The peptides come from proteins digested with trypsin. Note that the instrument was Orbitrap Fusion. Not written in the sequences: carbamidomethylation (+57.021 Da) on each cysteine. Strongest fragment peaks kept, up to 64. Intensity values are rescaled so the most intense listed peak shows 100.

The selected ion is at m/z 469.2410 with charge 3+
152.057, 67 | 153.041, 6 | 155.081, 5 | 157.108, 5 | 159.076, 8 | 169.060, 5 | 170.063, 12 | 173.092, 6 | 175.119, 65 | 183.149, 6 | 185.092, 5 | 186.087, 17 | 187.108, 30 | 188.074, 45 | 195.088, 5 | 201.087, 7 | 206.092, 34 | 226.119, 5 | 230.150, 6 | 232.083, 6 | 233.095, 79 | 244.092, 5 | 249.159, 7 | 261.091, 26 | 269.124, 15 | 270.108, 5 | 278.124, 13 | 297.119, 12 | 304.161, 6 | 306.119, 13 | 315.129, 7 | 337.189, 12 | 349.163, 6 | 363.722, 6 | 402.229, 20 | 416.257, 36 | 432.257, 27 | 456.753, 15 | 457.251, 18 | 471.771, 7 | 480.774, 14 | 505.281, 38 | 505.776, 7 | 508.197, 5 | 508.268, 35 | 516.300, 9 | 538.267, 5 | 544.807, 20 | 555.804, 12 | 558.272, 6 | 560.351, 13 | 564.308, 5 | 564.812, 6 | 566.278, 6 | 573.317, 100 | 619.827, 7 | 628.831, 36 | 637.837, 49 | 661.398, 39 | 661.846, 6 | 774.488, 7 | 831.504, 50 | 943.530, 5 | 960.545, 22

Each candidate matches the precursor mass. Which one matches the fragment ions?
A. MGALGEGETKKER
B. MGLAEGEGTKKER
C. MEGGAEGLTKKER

Selected: C, MEGGAEGLTKKER. The b and y ion matches total 6 for A, 6 for B and 15 for C.

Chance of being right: 99%
Marked peaks:
- y1-H2O, 157.108
- int AE-CO, 173.092
- y1, 175.119
- int GGA, 186.087
- int AE, 201.087
- int TK, 230.150
- a2, 233.095
- int EGG, 244.092
- b2, 261.091
- y2, 304.161
- int EGGA, 315.129
- y7++, 416.257
- y3, 432.257
- y8-H2O++, 471.771
- y8++, 480.774
- y9++, 516.300
- y10++, 544.807
- y4, 560.351
- y11-H2O++, 564.308
- y11-H2O++ 13C, 564.812
- y11++, 573.317
- y12-H2O++, 628.831
- y12++, 637.837
- y5, 661.398
- y6, 774.488
- y7, 831.504
- y8-NH3, 943.530
- y8, 960.545